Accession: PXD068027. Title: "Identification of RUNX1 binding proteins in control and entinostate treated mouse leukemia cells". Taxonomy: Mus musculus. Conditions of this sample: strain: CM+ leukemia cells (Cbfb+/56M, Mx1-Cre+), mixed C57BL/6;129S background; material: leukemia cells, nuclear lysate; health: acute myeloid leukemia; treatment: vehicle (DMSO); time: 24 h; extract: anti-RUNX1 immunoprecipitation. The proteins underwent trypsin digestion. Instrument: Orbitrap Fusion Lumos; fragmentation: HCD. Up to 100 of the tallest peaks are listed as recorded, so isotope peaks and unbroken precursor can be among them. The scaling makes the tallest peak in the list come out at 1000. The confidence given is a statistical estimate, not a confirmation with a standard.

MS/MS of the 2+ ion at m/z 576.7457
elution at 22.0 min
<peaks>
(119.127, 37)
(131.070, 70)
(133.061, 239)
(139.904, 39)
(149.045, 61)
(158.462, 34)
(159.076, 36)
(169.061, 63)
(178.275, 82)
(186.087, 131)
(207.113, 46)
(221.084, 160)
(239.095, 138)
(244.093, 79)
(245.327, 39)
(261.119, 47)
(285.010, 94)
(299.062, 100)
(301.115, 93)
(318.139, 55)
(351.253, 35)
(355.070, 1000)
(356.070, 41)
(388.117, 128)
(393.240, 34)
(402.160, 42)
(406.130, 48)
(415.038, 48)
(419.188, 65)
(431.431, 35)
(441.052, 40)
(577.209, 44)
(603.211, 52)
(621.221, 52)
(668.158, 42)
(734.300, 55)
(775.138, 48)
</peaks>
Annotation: 133.061 = y1 +N, 261.119 = y2 +Q, 318.139 = y3 +G, 419.188 = y4 +T, 406.130 = b3 +EEM(ox), 621.221 = b5 +SQ, 734.300 = b6 +L, 244.093 = y2-NH3, 301.115 = y3-NH3, 402.160 = y4-NH3, 388.117 = b3-H2O, 603.211 = b5-H2O
Top candidate: EEM(ox)SQLTGQN
Assignment confidence: 0.99
Modifications: oxidation on M3 | Elemental formula: C44H73N13O21S | Monoisotopic mass: 1151.4765 Da | Mass error: +0.3 ppm | Matched intensity: 28% | Cleavages seen: 6 of 9 | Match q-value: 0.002 | Observed mass: 1151.477 Da